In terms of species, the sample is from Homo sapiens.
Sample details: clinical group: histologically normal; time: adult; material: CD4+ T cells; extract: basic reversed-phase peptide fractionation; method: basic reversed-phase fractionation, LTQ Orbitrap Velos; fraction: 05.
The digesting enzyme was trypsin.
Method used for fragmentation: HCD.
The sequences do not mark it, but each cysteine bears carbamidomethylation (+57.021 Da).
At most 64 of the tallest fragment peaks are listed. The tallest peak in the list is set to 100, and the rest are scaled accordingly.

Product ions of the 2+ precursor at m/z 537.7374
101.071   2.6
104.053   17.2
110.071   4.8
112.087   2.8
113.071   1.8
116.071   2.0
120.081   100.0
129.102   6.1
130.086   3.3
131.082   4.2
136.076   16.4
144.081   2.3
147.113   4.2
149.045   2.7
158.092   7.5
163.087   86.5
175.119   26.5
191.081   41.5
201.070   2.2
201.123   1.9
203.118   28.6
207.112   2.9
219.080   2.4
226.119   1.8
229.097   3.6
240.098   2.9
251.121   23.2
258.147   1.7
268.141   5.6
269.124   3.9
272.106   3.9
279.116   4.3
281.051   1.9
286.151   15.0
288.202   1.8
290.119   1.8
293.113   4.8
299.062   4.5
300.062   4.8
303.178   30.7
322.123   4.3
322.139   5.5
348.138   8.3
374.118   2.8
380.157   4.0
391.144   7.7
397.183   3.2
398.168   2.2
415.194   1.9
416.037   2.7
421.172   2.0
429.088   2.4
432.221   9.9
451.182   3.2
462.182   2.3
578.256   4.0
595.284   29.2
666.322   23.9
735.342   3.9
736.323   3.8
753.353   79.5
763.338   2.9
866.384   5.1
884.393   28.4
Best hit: [Carbamyl]-FMSAYEQR
How sure: 99%
Molecular formula: C46H67N13O15S | Precursor error: +0.2 ppm | Share of listed intensity explained: 79% | Backbone bonds with an ion: 7 of 7 | Protein: Splicing factor 3A subunit 2 (SF3A2, Q15428) | Location: 151-158 | Protein's organism: Homo sapiens | Precursor neutral mass: 1073.460 Da
Explained peaks:
101.071   2.6 (immonium Q)
104.053   17.2 (immonium M)
110.071   4.8 (none)
112.087   2.8 (immonium R-NH3)
113.071   1.8 (none)
116.071   2.0 (none)
120.081   100.0 (immonium F)
129.102   6.1 (none)
130.086   3.3 (none)
131.082   4.2 (none)
136.076   16.4 (immonium Y)
144.081   2.3 (none)
147.113   4.2 (none)
149.045   2.7 (none)
158.092   7.5 (y1-NH3)
163.087   86.5 (a1)
175.119   26.5 (y1)
191.081   41.5 (b1)
201.070   2.2 (int MS-H2O)
201.123   1.9 (none)
203.118   28.6 (none)
207.112   2.9 (none)
219.080   2.4 (int MS)
226.119   1.8 (none)
229.097   3.6 (none)
240.098   2.9 (none)
251.121   23.2 (none)
258.147   1.7 (none)
268.141   5.6 (none)
269.124   3.9 (none)
272.106   3.9 (int MSA-H2O)
279.116   4.3 (none)
281.051   1.9 (none)
286.151   15.0 (y2-NH3)
288.202   1.8 (none)
290.119   1.8 (int MSA)
293.113   4.8 (int YE)
299.062   4.5 (none)
300.062   4.8 (none)
303.178   30.7 (y2)
322.123   4.3 (b2)
322.139   5.5 (int SAY)
348.138   8.3 (none)
374.118   2.8 (none)
380.157   4.0 (none)
391.144   7.7 (b3-H2O)
397.183   3.2 (none)
398.168   2.2 (none)
415.194   1.9 (y3-NH3)
416.037   2.7 (none)
421.172   2.0 (int YEQ)
429.088   2.4 (none)
432.221   9.9 (y3)
451.182   3.2 (int SAYE)
462.182   2.3 (b4-H2O)
578.256   4.0 (y4-NH3)
595.284   29.2 (y4)
666.322   23.9 (y5)
735.342   3.9 (y6-H2O)
736.323   3.8 (y6-NH3)
753.353   79.5 (y6)
763.338   2.9 (none)
866.384   5.1 (y7-H2O)
884.393   28.4 (y7)